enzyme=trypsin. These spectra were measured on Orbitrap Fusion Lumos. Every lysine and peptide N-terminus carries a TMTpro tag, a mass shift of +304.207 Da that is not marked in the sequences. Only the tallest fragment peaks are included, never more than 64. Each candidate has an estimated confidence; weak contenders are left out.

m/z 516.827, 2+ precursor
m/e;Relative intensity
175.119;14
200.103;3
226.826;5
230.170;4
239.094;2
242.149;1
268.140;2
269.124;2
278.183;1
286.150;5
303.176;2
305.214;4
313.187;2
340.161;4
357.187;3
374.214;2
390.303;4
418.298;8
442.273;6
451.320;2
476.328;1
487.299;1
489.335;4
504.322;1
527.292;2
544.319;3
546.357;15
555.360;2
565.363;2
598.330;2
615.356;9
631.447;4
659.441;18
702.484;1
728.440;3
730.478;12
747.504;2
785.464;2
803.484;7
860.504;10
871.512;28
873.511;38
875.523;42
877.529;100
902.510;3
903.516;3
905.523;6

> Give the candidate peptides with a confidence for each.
{"LAGLAQR": "secure"}

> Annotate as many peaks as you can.
y1 175.12
int. AGL 242.15
y2-NH3 286.15
y2 303.18
whole tag 305.21
int. LAQ 313.19
y3-NH3 357.19
y3 374.21
a1 390.30
b1 418.30
y4 487.30
b2 489.34
y5-NH3 527.29
y5 544.32
b3 546.36
y6-NH3 598.33
y6 615.36
a4 631.45
b4 659.44
a5 702.48
b5 730.48